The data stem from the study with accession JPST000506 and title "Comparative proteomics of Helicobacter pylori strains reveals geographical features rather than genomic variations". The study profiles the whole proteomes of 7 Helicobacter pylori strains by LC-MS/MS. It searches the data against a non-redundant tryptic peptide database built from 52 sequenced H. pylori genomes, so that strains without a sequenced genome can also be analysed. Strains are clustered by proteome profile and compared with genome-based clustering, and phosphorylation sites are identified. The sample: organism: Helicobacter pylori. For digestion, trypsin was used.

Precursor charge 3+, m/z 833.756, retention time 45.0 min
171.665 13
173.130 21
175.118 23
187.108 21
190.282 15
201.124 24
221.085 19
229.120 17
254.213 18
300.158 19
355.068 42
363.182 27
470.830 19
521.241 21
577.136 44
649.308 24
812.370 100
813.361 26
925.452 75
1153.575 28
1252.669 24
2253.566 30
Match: VSTATSSQGLALMVEVLYQASGMR
Estimated confidence: 90%
PTMs: none
Chemical formula: C106H179N29O36S2
Calculated mass: 2498.2509 Da
Bond coverage: 8 of 23
Order not fixed by the main ion series: V1-S2, T3-V14, E15-V16, A20-S21, G22-M23
Annotation: {"175.118": "y1", "363.182": "y3", "521.241": "y5", "649.308": "y6", "812.370": "y7", "925.452": "y8", "1153.575": "y10", "187.108": "b2", "201.124": "VE-CO internal", "229.120": "VE internal"}